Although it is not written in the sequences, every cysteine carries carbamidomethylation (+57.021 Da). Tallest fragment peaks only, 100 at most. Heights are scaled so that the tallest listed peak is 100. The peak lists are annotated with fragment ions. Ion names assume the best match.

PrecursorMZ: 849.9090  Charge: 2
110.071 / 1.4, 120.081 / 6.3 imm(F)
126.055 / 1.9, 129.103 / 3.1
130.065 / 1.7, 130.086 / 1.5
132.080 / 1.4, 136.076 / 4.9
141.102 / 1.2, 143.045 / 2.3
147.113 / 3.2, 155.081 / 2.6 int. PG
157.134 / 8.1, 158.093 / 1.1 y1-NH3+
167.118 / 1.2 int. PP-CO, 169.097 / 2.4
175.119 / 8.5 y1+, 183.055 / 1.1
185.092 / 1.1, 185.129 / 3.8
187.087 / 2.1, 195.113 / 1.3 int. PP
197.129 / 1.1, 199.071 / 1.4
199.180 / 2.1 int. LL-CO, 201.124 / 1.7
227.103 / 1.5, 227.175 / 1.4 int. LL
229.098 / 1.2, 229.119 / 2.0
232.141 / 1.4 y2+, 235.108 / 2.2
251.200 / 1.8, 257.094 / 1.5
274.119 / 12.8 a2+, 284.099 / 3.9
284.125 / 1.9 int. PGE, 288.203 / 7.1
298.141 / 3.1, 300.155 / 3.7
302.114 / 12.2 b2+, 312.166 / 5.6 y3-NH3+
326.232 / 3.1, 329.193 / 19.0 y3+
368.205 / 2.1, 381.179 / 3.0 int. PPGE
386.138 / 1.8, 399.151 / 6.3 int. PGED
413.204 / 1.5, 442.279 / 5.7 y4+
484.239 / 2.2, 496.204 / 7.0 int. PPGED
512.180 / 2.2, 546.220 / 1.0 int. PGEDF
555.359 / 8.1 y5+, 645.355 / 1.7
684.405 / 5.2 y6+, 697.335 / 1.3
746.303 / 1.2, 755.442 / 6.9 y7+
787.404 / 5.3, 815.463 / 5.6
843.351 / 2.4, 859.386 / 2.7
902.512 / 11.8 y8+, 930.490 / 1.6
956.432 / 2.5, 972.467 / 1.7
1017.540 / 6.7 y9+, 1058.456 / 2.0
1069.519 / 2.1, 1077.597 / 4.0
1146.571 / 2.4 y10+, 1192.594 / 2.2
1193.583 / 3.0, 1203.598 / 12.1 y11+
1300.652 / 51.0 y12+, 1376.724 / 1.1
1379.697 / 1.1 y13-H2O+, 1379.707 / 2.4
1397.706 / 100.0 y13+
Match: DWPPGEDFAELLPGR (99%)
Modifications: none; Elemental formula: C78H111N19O24; Theoretical neutral mass: 1697.8049 Da; Mass error: -0.9 ppm; Intensity explained: 70%; Bonds covered: 13 of 14; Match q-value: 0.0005; Neutral mass: 1697.803 Da

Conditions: Species in the dataset: Spodoptera frugiperda and Trichoplusia ni. Sample details: strain: Sf21; material: cells; extract: tryptic peptides, high pH reversed-phase prefractionated; method: MaxQuant Andromeda peak list, HCD FTMS. Digest: trypsin. Peaks come from MaxQuant's processed lists, in which most multiply charged fragments are given as 1+.